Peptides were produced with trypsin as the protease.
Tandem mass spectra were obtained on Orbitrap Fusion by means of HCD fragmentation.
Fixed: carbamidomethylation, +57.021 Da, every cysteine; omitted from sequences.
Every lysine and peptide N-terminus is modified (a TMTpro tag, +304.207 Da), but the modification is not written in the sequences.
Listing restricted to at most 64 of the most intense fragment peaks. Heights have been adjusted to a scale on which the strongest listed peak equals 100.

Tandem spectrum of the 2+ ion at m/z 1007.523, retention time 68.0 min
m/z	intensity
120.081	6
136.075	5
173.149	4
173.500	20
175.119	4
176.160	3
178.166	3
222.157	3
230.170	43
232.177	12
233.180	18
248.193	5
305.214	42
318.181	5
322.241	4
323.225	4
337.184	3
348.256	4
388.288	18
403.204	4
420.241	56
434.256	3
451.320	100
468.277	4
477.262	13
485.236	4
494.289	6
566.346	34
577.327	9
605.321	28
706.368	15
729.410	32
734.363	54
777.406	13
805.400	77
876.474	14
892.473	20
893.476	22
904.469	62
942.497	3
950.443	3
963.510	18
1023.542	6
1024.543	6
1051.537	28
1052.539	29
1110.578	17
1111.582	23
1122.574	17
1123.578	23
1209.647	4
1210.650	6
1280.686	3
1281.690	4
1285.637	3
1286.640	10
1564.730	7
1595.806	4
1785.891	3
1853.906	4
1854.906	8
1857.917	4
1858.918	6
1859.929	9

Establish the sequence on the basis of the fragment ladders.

The precursor, m/z 1007.523 with charge state 2+, has neutral mass 2013.031 Da.

Stepping through the y ions from the C-terminus, beginning from water plus a proton (19.018):
y1 451.320: +432.302 = K(+304.21)
y2 566.346: +115.026 = D
y3 729.410: +163.064 = Y
y4 892.473: +163.063 = Y
y5 963.510: +71.037 = A
y6 1110.578: +147.068 = F
y7 1209.647: +99.069 = V
y8 1280.686: +71.039 = A
Remainder from the last y ion to MH+: 733.35 = unidentified residues

The b-ion series, read from the N-terminus, with a start of 1.007 (one proton):
b1 420.241: +419.234 = D with the terminal +304.21
b2 477.262: +57.021 = G
b3 605.321: +128.059 = Q
b4 734.363: +129.042 = E
b5 805.400: +71.037 = A
b6 904.469: +99.069 = V
b7 1051.537: +147.068 = F
b8 1122.574: +71.037 = A
b9 1285.637: +163.063 = Y
Last b -> MH+ - H2O (whole peptide): 710.39 = unidentified residues

Assigned peptide DGQEAVFAYYDK, theoretical mass 2013.034 Da.

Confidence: confident
Peak labels:
  120.08 imm F
  136.08 imm Y
  305.21 cleaved tag
  318.18 int. AVF
  420.24 b1
  451.32 y1
  477.26 b2
  566.35 y2
  577.33 a3
  605.32 b3
  706.37 a4
  729.41 y3
  734.36 b4
  777.41 a5
  805.40 b5
  876.47 a6
  892.47 y4
  893.48 y4 iso1
  904.47 b6
  963.51 y5
  1023.54 a7
  1024.54 a7 iso1
  1051.54 b7
  1052.54 b7 iso1
  1110.58 y6
  1111.58 y6 iso1
  1122.57 b8
  1123.58 b8 iso1
  1209.65 y7
  1280.69 y8
  1281.69 y8 iso1
  1285.64 b9